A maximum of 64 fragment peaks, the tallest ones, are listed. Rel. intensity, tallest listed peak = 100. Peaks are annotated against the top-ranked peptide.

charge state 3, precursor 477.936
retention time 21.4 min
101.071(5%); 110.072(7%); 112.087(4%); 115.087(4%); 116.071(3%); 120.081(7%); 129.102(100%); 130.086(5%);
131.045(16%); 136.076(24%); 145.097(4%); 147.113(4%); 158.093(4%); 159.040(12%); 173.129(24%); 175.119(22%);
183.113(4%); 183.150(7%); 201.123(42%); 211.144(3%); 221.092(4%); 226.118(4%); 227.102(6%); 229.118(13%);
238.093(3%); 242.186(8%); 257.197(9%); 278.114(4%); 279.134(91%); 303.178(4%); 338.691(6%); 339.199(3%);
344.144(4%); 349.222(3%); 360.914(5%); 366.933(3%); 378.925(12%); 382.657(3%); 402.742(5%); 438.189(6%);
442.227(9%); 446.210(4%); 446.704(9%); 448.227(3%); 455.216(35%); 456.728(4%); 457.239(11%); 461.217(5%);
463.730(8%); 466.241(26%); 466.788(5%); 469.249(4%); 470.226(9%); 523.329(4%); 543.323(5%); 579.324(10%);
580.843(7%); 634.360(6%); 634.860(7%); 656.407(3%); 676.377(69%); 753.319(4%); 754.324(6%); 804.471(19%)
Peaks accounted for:
175.12	y1
303.18	y2
466.24	y3
579.32	y4
676.38	y5
338.69	y5^2
804.47	y6
402.74	y6^2
466.79	y7^2
523.33	y8^2
349.22	y8^3
580.84	y9^2
159.04	b1
158.09	y1-17
448.23	y3-18
131.05	a1
101.07	Q immonium
112.09	R-17 immonium
136.08	Y immonium
Possible identities: {"[Carbamyl]-DLDLKKPIYQR": "secure"}
Mods: carbamylation on the N-terminus
Chemical formula: C64H106N18O19
Calculated mass: 1430.7882 Da
Share of listed intensity explained: 32%
From protein: S-adenosylmethionine synthase isoform type-2 (MAT2A, P31153)
Protein positions: 363-373
Precursor neutral mass: 1430.786 Da
Stretches of unproven order: none

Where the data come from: Material from Homo sapiens was analysed. Sample details: material: lung tissue; clinical group: lung squamous cell carcinoma tumor; method: label-free LC-MS/MS, Q Exactive, basic reversed-phase fractionation; fraction: bRPLC fraction 04. Proteins were proteolysed with trypsin. Note that fragmentation was by HCD.